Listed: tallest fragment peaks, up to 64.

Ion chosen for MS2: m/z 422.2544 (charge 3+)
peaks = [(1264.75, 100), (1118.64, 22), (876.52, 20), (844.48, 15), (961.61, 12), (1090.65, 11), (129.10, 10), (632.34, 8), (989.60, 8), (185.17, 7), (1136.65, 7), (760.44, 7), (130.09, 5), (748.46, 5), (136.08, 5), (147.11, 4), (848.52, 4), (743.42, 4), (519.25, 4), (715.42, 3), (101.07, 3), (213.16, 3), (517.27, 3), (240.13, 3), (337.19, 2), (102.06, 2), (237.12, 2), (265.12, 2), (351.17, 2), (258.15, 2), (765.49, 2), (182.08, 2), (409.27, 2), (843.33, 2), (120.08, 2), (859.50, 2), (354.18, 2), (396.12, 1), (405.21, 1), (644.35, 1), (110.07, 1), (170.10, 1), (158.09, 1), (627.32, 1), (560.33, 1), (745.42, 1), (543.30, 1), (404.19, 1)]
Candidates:
1) RRLPPQQIEK (prob. 90%)
Modifications: none; Theoretical neutral mass: 1263.7412 Da; Mass error: +0.2 ppm; Intensity explained: 68%; Backbone bonds with an ion: 4 of 9; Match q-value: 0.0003; Protein: F-actin-capping protein subunit beta (CAPZB, P47756); Residues: 14-23; Species: Homo sapiens; Residues whose order the peaks leave open: R1-Q6
Annotated peaks:
mz,ion
101.07,Imm-Q
102.06,Imm-E
129.10,y1-H2O
130.09,y1-NH3
147.11,y1
258.15,y2-H2O
354.18,internal PQQ
409.27,b3-NH3
748.46,b6
848.52,a7
859.50,b7-NH3
876.52,b7
961.61,a8
989.60,b8
1090.65,y9-H2O
1118.64,b9
1264.75,precursor

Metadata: The sample derives from Homo sapiens. Recorded for this sample: material: lung tumor tissue; clinical group: non-small cell lung carcinoma; extract: MHC class I immunoprecipitation (W6/32), eluted peptides. There was no protease digestion in this experiment. Instrument of acquisition: orbitrap.